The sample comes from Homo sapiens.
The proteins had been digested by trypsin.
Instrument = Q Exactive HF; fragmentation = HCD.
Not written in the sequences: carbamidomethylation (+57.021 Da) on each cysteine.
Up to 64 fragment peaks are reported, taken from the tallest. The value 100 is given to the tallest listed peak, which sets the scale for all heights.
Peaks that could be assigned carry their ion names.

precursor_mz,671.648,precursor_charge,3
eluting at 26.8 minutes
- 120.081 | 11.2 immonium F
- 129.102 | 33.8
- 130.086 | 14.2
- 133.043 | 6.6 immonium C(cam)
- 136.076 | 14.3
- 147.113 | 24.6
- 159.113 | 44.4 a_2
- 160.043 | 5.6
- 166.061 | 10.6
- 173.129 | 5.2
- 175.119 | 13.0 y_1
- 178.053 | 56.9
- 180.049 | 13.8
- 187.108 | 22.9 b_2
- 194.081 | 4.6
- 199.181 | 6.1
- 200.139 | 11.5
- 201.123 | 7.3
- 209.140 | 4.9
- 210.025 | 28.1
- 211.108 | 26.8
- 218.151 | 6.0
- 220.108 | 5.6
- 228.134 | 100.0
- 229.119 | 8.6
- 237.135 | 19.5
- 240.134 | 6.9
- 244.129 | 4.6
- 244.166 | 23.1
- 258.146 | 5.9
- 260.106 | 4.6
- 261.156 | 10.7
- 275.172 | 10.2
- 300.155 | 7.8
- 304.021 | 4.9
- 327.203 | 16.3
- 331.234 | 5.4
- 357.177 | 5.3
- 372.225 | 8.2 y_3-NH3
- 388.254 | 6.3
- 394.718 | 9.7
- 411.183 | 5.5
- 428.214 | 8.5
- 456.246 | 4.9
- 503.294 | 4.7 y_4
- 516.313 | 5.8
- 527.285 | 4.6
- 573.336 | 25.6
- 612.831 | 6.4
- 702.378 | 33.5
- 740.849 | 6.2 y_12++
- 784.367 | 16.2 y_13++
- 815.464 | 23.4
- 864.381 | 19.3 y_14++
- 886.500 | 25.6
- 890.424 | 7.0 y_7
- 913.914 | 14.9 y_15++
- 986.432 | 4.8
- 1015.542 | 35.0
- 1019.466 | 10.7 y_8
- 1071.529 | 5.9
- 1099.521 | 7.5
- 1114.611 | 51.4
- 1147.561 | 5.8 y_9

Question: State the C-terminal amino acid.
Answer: Arginine [R].

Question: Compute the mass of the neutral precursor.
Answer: With 1.00728 as the proton mass, (m/z − 1.00728) × 3 = 2011.922 Da.

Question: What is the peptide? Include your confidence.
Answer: SVVCSGFEKEEEENLTR, probability 99%
Another precursor seems to contribute: VQVEAIEGGALQK (2+), giving y_1 147.113, b_2 228.134, y_2 275.172, b_3 327.203, y_3 388.254, b_4 456.246, y_5 516.313, b_5 527.285, y_6 573.336, y_7 702.378, y_8 815.464, y_9 886.500, y_10 1015.542, y_11 1114.611